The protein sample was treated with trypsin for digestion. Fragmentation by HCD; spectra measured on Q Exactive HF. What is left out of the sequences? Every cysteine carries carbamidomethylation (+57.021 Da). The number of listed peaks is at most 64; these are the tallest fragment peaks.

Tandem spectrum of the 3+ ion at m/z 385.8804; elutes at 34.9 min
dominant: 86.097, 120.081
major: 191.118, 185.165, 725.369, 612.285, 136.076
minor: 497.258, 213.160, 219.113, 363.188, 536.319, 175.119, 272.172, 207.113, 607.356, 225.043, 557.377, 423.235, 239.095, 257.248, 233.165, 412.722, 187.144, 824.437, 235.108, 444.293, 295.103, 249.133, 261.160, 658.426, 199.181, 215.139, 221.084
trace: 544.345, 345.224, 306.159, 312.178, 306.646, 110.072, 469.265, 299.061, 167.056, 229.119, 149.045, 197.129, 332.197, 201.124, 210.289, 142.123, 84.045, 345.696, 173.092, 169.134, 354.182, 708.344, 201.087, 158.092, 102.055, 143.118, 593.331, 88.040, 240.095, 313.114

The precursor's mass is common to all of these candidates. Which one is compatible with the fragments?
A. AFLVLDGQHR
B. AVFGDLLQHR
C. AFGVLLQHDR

A, sequence AFLVLDGQHR.

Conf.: 99%
Peak assignments: y1 +R at 175.119; y2 +H at 312.178; y4 +GQ at 497.258; y4++ at 249.133; y5 +D at 612.285; y5++ at 306.646; y6 +L at 725.369; y6++ at 363.188; y7 +V at 824.437; y7++ at 412.722; y8++ +L at 469.265; b2 +AF at 219.113; b3 +L at 332.197; b5 +VL at 544.345; y1-NH3 at 158.092; y6-NH3 at 708.344; y6-H2O++ at 354.182; a2 at 191.118; internal LV-CO at 185.165; internal LD-CO at 201.124; internal LV at 213.160; internal LD at 229.119; internal FL-CO at 233.165; internal FL at 261.160; immonium Q-NH3 at 84.045; immonium L/I at 86.097; immonium D at 88.040; immonium H at 110.072; immonium F at 120.081